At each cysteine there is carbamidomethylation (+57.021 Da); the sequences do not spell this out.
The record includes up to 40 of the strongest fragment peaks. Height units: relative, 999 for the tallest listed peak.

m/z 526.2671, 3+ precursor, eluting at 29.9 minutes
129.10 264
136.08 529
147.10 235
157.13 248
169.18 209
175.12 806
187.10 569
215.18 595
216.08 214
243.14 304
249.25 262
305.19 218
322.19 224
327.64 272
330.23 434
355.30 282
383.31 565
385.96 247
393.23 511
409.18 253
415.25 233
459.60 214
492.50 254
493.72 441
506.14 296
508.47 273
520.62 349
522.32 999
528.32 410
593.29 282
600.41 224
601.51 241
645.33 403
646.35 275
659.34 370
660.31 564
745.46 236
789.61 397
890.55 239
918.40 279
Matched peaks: 175.12 (y1) | 322.19 (y2) | 393.23 (y3) | 522.32 (y4) | 659.34 (y5) | 330.23 (y5^2+) | 383.31 (b3) | 660.31 (b5) | 918.40 (b7) | 157.13 (y1-H2O) | 305.19 (y2-NH3) | 129.10 (a1) | 355.30 (a3) | 459.60 (b7^2+ or y7^2+) | 528.32 (b8^2+ or b4-H2O) | 520.62 (precursor-H2O^3+) | 136.08 (immonium Y)
Candidate: RLIYNEEHEAFR, almost certain, 99%
PTMs: none; Chemical formula: C70H105N21O21; Error: +0.1 ppm; Explained intensity: 51%; Bonds covered: 7 of 11; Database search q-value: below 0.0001; Protein: Acyl-[acyl-carrier-protein] dehydrogenase MbtN (MSMEI_5062, I7GDP0); Protein positions: 3-14; Order taken from the database: R1-I3, Y4-N5

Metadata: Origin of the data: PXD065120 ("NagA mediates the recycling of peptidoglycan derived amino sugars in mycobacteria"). Sampled organism(s): Mycolicibacterium smegmatis. Conditions of this sample: material: whole cells; medium: Middlebrook 7H9; time: mid-exponential phase (OD600 0.8); genotype: wild type. Digestion was done with trypsin. Which instrument? Orbitrap Fusion. Expect fragment mass errors of up to 0.5 m/z.